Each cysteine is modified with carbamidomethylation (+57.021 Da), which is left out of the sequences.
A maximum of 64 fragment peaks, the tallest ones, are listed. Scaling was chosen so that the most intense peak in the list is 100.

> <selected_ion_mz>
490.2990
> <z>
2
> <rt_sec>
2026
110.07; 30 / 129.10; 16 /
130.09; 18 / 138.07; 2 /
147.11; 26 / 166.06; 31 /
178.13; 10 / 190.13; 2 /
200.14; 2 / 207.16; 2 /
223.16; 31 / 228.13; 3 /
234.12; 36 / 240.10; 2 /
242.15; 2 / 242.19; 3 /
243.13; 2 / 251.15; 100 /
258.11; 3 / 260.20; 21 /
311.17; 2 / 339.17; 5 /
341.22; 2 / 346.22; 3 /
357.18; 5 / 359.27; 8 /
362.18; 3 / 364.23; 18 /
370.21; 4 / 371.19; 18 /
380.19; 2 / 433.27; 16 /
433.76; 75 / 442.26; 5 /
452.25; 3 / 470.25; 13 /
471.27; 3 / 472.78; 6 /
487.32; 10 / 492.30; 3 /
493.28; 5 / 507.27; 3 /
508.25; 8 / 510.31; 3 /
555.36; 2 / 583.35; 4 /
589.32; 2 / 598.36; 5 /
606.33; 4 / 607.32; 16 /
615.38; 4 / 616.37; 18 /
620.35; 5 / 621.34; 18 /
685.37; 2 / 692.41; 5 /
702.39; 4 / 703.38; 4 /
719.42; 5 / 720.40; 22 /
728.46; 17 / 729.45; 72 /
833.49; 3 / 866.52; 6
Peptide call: LHLQ[Deamidated]QVLK
Estimated confidence: near certain, 98%
Modifications: deamidation on Q4 | Formula: C45H78N12O12 | Error: -2.8 ppm | Explained intensity: 72% | Source protein: Phosphoethanolamine/phosphocholine phosphatase (PHOSPHO1, Q8TCT1) | Protein's organism: Homo sapiens | Observed mass: 978.583 Da
Peaks accounted for: 251.15 -> b2; 433.76 -> y7^2+; 729.45 -> y6; 223.16 -> a2; 110.07 -> immonium H; 147.11 -> y1; 720.40 -> b6; 260.20 -> y2; 621.34 -> b5; 371.19 -> internal LQ[Deamidated]Q; 364.23 -> b3; 616.37 -> y5; 130.09 -> y1-NH3; 129.10 -> y1-H2O; 487.32 -> y4; 359.27 -> y3; 508.25 -> internal HLQ[Deamidated]Q; 866.52 -> y7; 493.28 -> b4; 692.41 -> a6; 357.18 -> internal Q[Deamidated]QV; 702.39 -> b6-H2O; 703.38 -> b6-NH3; 833.49 -> b7; 242.19 -> y2-H2O; 346.22 -> b3-H2O; 258.11 -> internal Q[Deamidated]Q; 228.13 -> internal QV; 243.13 -> internal LQ[Deamidated]; 311.17 -> b5^2+; 380.19 -> internal HLQ[Deamidated]; 341.22 -> internal QVL; 200.14 -> internal QV-CO

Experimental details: The sample under study is from Homo sapiens. The peptides come from proteins digested with trypsin. Note that fragmentation was by HCD.